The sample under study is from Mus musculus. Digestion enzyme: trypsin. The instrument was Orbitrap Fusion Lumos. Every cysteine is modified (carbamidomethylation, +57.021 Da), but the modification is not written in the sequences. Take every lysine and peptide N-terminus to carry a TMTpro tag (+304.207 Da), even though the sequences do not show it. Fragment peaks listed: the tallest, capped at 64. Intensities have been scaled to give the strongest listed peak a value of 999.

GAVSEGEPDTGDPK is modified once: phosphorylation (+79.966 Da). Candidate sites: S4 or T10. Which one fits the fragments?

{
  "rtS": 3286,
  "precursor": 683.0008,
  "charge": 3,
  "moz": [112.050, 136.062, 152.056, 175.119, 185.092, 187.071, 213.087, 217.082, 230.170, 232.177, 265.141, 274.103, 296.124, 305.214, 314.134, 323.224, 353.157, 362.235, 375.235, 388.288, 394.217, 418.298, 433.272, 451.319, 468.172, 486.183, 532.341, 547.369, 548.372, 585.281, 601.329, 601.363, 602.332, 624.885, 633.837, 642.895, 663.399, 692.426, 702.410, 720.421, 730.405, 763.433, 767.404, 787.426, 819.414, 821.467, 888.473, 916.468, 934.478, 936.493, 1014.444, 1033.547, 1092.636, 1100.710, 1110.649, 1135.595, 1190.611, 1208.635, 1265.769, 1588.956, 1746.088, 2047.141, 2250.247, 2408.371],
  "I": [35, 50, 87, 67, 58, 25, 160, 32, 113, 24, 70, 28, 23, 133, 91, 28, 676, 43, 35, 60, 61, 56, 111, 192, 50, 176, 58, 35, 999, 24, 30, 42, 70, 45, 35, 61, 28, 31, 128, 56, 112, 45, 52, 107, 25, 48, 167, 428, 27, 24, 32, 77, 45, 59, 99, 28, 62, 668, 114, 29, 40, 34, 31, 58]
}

y5 at 821.467, b7 at 1014.444 and y7 at 1033.547 will fit S4 but will not fit T10. The peptide is GAVS(ph)EGEPDTGDPK; the site is S4.

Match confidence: 99%
Fragment annotation: 548.372: y2 | 916.468: b7-H3PO4 | 451.319: y1 | 486.183: int(PDTGD) | 305.214: whole tag | 702.410: y4-H2O | 730.405: b5-H3PO4 | 433.272: b2 | 787.426: b6-H3PO4 | 314.134: int(PDT) | 1033.547: y7 | 532.341: b3 | 720.421: y4 | 821.467: y5 | 362.235: b1 | 601.363: b4-H3PO4 | 1014.444: b7 | 663.399: y3 | 274.103: int(DTG) | 936.493: y6 | 296.124: int(PDT-H2O)